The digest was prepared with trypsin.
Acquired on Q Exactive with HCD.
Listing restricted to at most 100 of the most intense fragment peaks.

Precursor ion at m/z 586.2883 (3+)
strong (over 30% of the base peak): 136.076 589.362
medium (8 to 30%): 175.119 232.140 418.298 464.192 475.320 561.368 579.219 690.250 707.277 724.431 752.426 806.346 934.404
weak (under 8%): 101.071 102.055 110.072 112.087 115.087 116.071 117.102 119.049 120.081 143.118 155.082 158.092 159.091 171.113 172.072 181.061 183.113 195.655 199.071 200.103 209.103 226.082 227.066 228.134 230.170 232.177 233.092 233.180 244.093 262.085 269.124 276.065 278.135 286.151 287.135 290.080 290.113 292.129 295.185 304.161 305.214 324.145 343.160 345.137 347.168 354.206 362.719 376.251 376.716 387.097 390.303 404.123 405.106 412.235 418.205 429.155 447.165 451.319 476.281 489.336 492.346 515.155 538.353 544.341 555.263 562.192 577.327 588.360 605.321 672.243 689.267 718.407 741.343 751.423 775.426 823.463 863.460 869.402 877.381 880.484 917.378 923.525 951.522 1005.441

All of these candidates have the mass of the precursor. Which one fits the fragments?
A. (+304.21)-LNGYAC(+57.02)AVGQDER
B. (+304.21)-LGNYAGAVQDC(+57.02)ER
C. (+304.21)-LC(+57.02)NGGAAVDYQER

B

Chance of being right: 0.90
Labelled peaks:
y1 +R	175.119
y2 +E	304.161
y3 +C(+57.02)	464.192
y4 +D	579.219
y4²⁺	290.113
y5 +Q	707.277
y6 +V	806.346
y7 +A	877.381
y8 +G	934.404
y9 +A	1005.441
b1 +(+304.21)-L	418.298
b2 +G	475.320
b3 +N	589.362
b4 +Y	752.426
b5 +A	823.463
b6 +G	880.484
b7 +A	951.522
y1-NH3	158.092
y2-H2O	286.151
y2-NH3	287.135
y3-NH3	447.165
y4-NH3	562.192
y5-H2O	689.267
y5-NH3	690.250
y5-H2O²⁺	345.137
y8-NH3	917.378
b6-NH3	863.460
a1	390.303
a3	561.368
a4	724.431
a7	923.525
int(AV-CO)	143.118
int(AV)	171.113
int(GN)	172.072
int(AGA)	200.103
int(VQ)	228.134
int(QD)	244.093
int(C(+57.02)E-CO)	262.085
int(DC(+57.02))	276.065
int(C(+57.02)E)	290.080
int(YAG)	292.129
int(VQD)	343.160
int(DC(+57.02)E-H2O)	387.097
int(QDC(+57.02))	404.123
int(DC(+57.02)E)	405.106
immonium Q	101.071
immonium E	102.055
immonium R-NH3	112.087
immonium Y	136.076
whole tag	305.214